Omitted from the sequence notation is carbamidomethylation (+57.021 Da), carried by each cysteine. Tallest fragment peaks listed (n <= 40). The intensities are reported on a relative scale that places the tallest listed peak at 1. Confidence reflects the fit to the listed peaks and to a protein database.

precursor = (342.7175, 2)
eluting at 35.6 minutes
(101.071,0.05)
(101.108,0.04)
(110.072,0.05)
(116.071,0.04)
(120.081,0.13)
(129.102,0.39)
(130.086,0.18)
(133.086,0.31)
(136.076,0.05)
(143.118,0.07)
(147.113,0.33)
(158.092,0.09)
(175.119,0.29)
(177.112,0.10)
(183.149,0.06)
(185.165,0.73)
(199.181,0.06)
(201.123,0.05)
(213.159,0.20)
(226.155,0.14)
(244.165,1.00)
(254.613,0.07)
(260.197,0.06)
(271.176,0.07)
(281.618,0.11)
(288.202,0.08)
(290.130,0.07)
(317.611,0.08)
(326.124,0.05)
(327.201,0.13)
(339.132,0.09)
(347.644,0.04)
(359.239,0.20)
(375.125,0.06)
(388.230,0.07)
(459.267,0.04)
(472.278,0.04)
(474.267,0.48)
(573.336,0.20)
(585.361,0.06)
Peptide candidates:
1. VLITAPA, 0.35
Peak labels:
| m/z | ion |
|---|---|
| 185.165 | a2 |
| 213.159 | b2 |
| 472.278 | y5 |
| 585.361 | y6 |

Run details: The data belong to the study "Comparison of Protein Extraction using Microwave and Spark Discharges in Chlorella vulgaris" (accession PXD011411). Derived from Chlorella vulgaris. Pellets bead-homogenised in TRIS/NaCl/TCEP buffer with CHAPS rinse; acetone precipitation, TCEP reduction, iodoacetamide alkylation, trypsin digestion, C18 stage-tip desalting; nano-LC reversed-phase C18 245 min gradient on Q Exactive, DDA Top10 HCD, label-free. Experimental condition: material: whole cells; treatment: spark discharge; extract: pellet; time: directly processed. Digestion of the proteins employed trypsin. Acquisition details: instrument Q Exactive, fragmentation HCD.